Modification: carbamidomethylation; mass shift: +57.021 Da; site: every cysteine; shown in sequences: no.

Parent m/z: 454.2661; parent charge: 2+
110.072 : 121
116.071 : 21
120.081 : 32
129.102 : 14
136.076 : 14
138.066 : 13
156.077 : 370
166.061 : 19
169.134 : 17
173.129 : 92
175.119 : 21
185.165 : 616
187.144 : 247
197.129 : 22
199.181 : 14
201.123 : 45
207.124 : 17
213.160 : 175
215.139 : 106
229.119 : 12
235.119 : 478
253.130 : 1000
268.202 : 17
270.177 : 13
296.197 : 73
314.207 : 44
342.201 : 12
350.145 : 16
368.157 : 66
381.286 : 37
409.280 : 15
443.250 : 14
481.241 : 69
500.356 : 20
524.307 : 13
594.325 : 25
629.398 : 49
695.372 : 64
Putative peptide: LVTIIDPH
Confidence: secure, 99%
Mods: none | Molecular formula: C42H70N10O12 | Matched intensity: 92% | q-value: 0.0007 | Measured neutral mass: 906.518 Da | Cleavage: one end was not made by the enzyme | Residues whose order the peaks leave open: L1-V2
Fragment annotation: 110.072 = immonium H | 138.066 = y1-H2O | 156.077 = y1 | 173.129 = VT-CO internal | 185.165 = a2 | 187.144 = TI-CO internal | 197.129 = TI-H2O internal | 201.123 = VT internal | 213.160 = b2 | 215.139 = TI internal | 229.119 = ID internal | 235.119 = y2-H2O | 253.130 = y2 | 296.197 = b3-H2O | 314.207 = b3 | 342.201 = IID internal | 350.145 = y3-H2O | 368.157 = y3 | 409.280 = b4-H2O | 443.250 = TIID internal | 481.241 = y4 | 594.325 = y5 | 695.372 = y6

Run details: Species in the dataset: Spodoptera frugiperda and Trichoplusia ni. Conditions of this sample: strain: Sf21; material: cells; extract: tryptic peptides, high pH reversed-phase prefractionated; method: MaxQuant Andromeda peak list, HCD FTMS. Digestion enzyme: trypsin. Multiply charged fragments may be listed at their singly charged m/z, since the data were charge-deconvoluted.